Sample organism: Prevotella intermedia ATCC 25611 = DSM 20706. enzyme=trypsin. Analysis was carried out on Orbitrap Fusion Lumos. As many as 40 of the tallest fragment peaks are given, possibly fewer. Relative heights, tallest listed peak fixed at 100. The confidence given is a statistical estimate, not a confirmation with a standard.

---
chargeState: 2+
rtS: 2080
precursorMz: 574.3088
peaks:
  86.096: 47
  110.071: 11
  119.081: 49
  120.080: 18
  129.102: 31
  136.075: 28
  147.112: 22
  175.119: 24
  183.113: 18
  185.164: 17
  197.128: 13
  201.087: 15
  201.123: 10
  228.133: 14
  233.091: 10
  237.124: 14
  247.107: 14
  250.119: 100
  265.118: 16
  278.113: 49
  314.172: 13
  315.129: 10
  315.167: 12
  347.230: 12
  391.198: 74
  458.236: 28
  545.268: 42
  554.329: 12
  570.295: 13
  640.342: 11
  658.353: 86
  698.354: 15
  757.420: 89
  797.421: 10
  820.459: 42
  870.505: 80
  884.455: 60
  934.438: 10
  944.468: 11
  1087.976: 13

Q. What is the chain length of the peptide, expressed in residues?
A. 10 residues long.

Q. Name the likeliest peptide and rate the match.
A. NYLVLSGPER [99%]

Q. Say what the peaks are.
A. y(1) at 175.119, y(4) at 458.236, y(5) at 545.268, y(6) at 658.353, y(7) at 757.420, y(8) at 870.505, b(2) at 278.113, b(3) at 391.198, y(6)-H2O at 640.342, a(2) at 250.119, internal LS-H2O at 183.113, internal LS at 201.123, immonium L/I at 86.096, immonium Y at 136.075

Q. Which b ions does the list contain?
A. b2 and b3.

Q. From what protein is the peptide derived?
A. Nitroreductase (CUC04_02240, A0A2G9IF04), residues 68 to 77 (not unique: other genes encoding it, 5).

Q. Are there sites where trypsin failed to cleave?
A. None were missed.